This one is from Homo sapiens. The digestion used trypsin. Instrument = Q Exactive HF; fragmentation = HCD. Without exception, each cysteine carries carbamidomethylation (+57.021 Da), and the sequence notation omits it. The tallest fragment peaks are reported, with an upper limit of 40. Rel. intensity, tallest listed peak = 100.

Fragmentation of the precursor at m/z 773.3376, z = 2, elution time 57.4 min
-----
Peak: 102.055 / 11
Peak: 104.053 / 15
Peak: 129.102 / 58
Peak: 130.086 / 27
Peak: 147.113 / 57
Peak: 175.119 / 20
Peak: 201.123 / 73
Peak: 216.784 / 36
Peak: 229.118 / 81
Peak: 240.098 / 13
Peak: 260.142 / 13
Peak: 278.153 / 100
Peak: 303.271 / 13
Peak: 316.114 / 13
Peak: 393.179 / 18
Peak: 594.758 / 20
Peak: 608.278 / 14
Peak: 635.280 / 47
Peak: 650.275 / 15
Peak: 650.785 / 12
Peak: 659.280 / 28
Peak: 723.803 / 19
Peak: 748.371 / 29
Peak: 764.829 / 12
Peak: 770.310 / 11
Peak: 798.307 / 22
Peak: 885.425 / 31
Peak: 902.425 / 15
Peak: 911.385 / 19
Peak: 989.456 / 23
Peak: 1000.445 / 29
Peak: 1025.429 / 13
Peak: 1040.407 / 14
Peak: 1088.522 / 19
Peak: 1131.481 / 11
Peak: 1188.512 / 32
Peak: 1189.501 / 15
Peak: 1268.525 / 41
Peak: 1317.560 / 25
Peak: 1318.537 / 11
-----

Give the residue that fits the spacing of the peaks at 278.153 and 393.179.
Peak-to-peak difference 115.026; matches aspartate (D), residue mass 115.027.

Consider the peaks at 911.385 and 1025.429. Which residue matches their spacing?
The distance between the peaks is 114.044, which fits the residue mass of asparagine (N), 114.043.

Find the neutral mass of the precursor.
The calculation (m/z − 1.00728) × 2 returns 1544.661 Da.

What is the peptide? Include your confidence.
VEEGMN[Deamidated]HINQDMK (0.99)

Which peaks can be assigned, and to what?
278.153: y2
229.118: b2
201.123: a2
129.102: y1-H2O
147.113: y1
635.280: y5
1268.525: b11
1188.512: y10
885.425: y7
1000.445: y8
748.371: y6
659.280: y11^2
130.086: y1-NH3
1317.560: y11
798.307: b7
594.758: y10^2
723.803: y12^2
911.385: b8
393.179: y3
650.275: y11-H2O^2
104.053: immonium M
1025.429: b9
316.114: int. EEG
260.142: y2-H2O
764.829: prec-NH3^2
1131.481: y9
102.055: immonium E
770.310: a7